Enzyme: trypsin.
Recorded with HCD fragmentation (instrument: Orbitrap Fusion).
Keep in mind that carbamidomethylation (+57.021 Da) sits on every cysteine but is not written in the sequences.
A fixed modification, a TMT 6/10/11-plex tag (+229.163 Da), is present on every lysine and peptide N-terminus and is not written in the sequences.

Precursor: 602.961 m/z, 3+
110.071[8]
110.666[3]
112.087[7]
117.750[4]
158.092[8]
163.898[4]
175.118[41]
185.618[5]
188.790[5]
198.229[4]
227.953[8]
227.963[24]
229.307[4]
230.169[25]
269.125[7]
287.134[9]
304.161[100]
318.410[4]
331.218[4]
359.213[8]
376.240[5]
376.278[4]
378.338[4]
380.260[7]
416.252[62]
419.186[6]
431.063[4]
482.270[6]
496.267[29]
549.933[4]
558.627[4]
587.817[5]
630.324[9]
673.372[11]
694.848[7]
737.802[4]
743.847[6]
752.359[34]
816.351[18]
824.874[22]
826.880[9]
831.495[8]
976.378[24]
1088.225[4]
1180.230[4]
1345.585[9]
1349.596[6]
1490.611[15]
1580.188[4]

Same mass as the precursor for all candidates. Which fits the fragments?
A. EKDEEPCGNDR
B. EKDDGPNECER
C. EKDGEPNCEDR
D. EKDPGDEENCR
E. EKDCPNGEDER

E

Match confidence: secure, 99%
Matched peaks:
112.09  immonium R-NH3
158.09  y1-NH3
175.12  y1
230.17  tag ion
269.13  internal-PNG
287.13  y2-NH3
304.16  y2
331.22  a1
359.21  b1
416.25  b3 2+
419.19  y3
496.27  b4 2+
630.32  b7 2+
694.85  b8 2+
743.85  b9-NH3 2+
752.36  b9 2+
816.35  y7
831.50  b3
976.38  y8